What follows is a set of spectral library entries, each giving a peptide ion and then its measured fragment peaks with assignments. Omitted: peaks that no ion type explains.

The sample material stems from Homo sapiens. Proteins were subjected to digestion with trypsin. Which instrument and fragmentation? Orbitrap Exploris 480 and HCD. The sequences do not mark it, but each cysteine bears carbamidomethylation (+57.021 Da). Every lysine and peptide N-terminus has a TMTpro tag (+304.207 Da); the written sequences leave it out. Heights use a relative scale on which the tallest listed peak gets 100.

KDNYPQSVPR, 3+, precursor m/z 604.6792
136.075	13	imm Y
175.119	42	y1+
255.145	34	y2-NH3+
272.171	39	y2+
305.214	20	cleaved tag
426.775	29	b2++
458.271	14	y4+
483.796	26	b3++
565.327	45	b4++
677.884	15	b6++
683.382	65	y6+
712.394	25	b7-H2O++
721.399	20	b7++
846.446	21	y7+
960.488	100	y8+
1075.516	27	y9+
Reliability: 99%

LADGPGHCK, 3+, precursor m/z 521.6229
110.071	100	imm H
305.214	21	cleaved tag
374.708	24	y3++
390.303	9	a1+
418.298	24	b1+
451.319	43	y1+
451.745	11	y5++
480.255	20	y6++
489.335	13	b2+
604.362	55	b3+
611.350	66	y2+
661.383	37	b4+
748.410	8	y3+
805.433	12	y4+
815.457	37	b6+
959.503	8	y6+
Reliability: 99%

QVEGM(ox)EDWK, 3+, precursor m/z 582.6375
159.091	42	imm W
305.214	26	cleaved tag
310.689	8	y2-NH3++
433.272	51	b1+
451.319	100	y1+
504.345	8	a2+
532.340	32	b2+
637.398	36	y2+
661.382	29	b3+
718.403	50	b4+
752.425	17	y3+
863.454	7	y4-H2O+
865.436	7	b5+
881.465	8	y4+
1045.508	8	b7-CH4SO+
Reliability: 99%

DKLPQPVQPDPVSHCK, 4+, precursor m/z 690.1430
110.071	30	imm H
169.133	22	internal-PV-CO
197.128	13	internal-PV
213.086	10	internal-PD
225.098	12	internal-SH
226.118	18	internal-PQ
305.214	13	cleaved tag
325.186	23	internal-QPV
374.707	19	y3++
418.223	29	y4++
420.241	8	b1+
426.774	11	b2++
451.319	30	y1+
483.316	57	b3++
516.283	56	y6++
595.871	100	b5++
611.349	61	y2+
622.323	15	y8++
693.931	41	b7++
748.407	21	y3+
757.961	37	b8++
784.412	9	y11++
835.439	35	y4+
864.000	20	b10++
965.625	19	b3+
1031.558	26	y6+
1190.737	11	b5+
1243.640	18	y8+
Reliability: 99%

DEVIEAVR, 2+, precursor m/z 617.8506
158.092	15	y1-NH3+
175.118	97	y1+
243.133	8	internal-IE
257.160	12	y2-NH3+
274.187	7	y2+
305.214	7	cleaved tag
328.197	9	y3-NH3+
345.223	52	y3+
420.240	20	b1+
474.265	9	y4+
549.282	26	b2+
587.349	9	y5+
620.356	8	a3+
648.350	67	b3+
686.418	27	y6+
761.434	39	b4+
797.449	7	y7-H2O+
815.460	100	y7+
890.476	47	b5+
961.513	36	b6+
Reliability: 99%